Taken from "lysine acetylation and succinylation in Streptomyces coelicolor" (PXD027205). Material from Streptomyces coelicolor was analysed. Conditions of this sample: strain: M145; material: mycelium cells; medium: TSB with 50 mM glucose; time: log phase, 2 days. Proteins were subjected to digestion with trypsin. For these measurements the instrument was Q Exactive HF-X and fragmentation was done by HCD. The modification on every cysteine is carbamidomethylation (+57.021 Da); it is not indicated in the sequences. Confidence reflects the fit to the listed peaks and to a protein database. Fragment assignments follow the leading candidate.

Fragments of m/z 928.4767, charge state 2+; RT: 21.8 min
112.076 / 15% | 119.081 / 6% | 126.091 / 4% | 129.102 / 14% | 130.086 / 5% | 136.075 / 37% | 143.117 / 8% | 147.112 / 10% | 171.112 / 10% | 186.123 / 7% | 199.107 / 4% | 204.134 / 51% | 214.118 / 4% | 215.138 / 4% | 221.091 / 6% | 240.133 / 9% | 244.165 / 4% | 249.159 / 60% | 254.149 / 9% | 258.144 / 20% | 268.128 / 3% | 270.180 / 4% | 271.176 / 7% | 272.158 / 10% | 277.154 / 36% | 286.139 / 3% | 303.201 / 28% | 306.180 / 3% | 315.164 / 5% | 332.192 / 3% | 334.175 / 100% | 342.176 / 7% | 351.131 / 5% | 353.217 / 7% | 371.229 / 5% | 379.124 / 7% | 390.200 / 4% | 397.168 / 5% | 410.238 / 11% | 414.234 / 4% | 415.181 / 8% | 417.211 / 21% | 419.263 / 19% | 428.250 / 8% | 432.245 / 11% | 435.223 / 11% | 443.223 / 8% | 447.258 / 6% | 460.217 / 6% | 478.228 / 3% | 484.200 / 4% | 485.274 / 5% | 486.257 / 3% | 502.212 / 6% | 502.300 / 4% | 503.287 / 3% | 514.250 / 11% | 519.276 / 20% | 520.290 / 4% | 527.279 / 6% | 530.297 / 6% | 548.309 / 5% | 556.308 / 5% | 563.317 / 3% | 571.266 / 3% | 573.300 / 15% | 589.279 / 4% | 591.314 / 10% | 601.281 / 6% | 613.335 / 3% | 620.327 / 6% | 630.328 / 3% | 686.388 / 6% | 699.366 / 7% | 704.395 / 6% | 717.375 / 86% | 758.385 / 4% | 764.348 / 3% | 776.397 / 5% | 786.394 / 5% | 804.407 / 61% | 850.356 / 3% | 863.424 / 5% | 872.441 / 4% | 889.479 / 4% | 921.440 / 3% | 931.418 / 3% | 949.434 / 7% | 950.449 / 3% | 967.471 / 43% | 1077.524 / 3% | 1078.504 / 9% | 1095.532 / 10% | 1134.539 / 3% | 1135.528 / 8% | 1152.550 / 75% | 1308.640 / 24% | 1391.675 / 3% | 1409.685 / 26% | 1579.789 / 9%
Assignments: 147.112 (y1), 204.134 (y2), 303.201 (y3), 432.245 (y4), 519.276 (y5), 620.327 (y6), 717.375 (y7), 804.407 (y8), 967.471 (y9), 1095.532 (y10), 1152.550 (y11), 1308.640 (y12), 1409.685 (y13), 1579.789 (y15), 277.154 (b2), 334.175 (b3), 447.258 (b4), 548.309 (b5), 704.395 (b6), 889.479 (b8), 129.102 (y1-H2O), 130.086 (y1-NH3), 186.123 (y2-H2O), 414.234 (y4-H2O), 699.366 (y7-H2O), 786.394 (y8-H2O), 950.449 (y9-NH3), 1077.524 (y10-H2O), 1078.504 (y10-NH3), 1134.539 (y11-H2O), 1135.528 (y11-NH3), 1391.675 (y13-H2O), 863.424 (y16-NH3++), 530.297 (b5-H2O), 686.388 (b6-H2O), 872.441 (b8-NH3), 249.159 (a2), 306.180 (a3), 419.263 (a4), 143.117 (internal GL-CO), 171.112 (internal GL), 199.107 (internal PT), 214.118 (internal K[Formyl]G), 215.138 (internal LT), 221.091 (internal YG), 240.133 (internal TK[Formyl]-H2O), 254.149 (internal GLT-H2O), 258.144 (internal TK[Formyl]), 268.128 (internal SPT-H2O), 272.158 (internal GLT), 286.139 (internal SPT), 315.164 (internal TK[Formyl]G), 342.176 (internal K[Formyl]GQ), 353.217 (internal LTK[Formyl]-H2O), 371.229 (internal LTK[Formyl]), 415.181 (internal PTSE), 428.250 (internal GLTK[Formyl]), 435.223 (internal YGLT), 443.223 (internal TK[Formyl]GQ), 514.250 (internal PTSEV), 571.266 (internal PTSEVG), 136.075 (immonium Y)
Peptide: IYGLTK[Formyl]GQYSPTSEVGK (0.90)
Molecular formula: C83H130N20O28
Mass error: +1.3 ppm
Explained intensity: 82%
Order not shown by the fragments: I1-Y2